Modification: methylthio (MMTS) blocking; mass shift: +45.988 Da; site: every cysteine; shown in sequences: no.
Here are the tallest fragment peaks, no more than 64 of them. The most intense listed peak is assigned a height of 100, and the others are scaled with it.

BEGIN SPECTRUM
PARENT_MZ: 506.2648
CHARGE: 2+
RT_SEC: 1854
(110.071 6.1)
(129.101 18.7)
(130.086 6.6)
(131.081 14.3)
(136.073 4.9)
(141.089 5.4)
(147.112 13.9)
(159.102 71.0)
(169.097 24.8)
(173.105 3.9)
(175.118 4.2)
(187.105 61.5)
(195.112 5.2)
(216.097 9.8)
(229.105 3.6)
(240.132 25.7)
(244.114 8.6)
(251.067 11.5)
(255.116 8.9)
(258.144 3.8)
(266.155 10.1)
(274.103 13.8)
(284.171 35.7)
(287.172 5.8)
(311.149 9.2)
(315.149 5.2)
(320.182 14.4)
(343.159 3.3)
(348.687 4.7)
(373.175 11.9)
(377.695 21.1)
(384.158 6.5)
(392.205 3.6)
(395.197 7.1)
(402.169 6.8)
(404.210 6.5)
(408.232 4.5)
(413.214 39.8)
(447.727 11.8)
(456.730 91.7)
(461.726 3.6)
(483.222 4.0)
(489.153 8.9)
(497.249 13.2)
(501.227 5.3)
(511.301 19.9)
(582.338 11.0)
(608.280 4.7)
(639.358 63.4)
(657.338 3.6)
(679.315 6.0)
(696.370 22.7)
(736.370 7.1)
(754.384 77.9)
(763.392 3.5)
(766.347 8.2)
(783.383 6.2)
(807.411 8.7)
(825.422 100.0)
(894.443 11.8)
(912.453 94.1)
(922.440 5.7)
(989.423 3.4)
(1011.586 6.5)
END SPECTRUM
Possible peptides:
#1 VSADGAVQHK | high
Modifications: none; Theoretical neutral mass: 1010.5145 Da; Explained intensity: 72%; Backbone bonds with an ion: 8 of 9; Organism: Heligmosomoides polygyrus; Specificity: one end was not made by the enzyme; Stretches of unproven order: V7-Q8
Fragment annotation: 825.422: y8; 912.453: y9; 456.730: y9^2; 754.384: y7; 639.358: y6; 187.105: b2; 413.214: y8^2; 284.171: y2; 240.132: b3-H2O; 169.097: b2-H2O; 377.695: y7^2; 511.301: y4; 129.101: y1-H2O; 320.182: y6^2; 147.112: y1; 274.103: SAD internal; 373.175: b4; 894.443: y9-H2O; 447.727: y9-H2O^2; 582.338: y5; 807.411: y8-H2O; 736.370: y7-H2O; 130.086: y1-NH3; 404.210: y8-H2O^2; 110.071: imm. H; 501.227: b6; 483.222: b6-H2O; 258.144: b3; 343.159: DGAV internal

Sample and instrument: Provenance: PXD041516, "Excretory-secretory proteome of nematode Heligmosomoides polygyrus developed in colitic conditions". Species: Heligmosomoides polygyrus bakeri. Experimental condition: material: excretory-secretory products; time: L4 stage (6 days post infection). Proteins were subjected to digestion with trypsin. The instrument was LTQ Orbitrap Elite.